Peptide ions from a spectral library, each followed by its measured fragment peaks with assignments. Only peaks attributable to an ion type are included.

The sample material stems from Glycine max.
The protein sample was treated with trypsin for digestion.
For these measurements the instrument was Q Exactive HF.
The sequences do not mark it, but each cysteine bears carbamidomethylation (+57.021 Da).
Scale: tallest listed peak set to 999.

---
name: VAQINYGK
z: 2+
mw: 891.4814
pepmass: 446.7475
mzs: [72.08, 84.04, 84.08, 86.10, 87.06, 101.07, 129.10, 130.09, 136.08, 143.12, 147.11, 171.11, 186.12, 200.10, 204.13, 228.13, 250.12, 278.11, 299.17, 367.20, 464.21, 481.24, 594.32, 705.35, 722.38, 793.41]
intensities: [999, 105, 168, 283, 17, 202, 213, 43, 97, 431, 101, 174, 21, 91, 131, 39, 16, 20, 39, 127, 45, 101, 114, 54, 22, 22]
label: ["imm. V", "imm. Q-NH3", "imm. K-NH3", "imm. L/I", "imm. N", "imm. Q", "y1-H2O", "y1-NH3", "imm. Y", "a2", "y1", "b2", "y2-H2O", "AQ internal", "y2", "IN internal", "NY-CO internal", "NY internal", "b3", "y3", "y4-NH3", "y4", "y5", "y6-NH3", "y6", "y7"]
Posterior probability: 0.99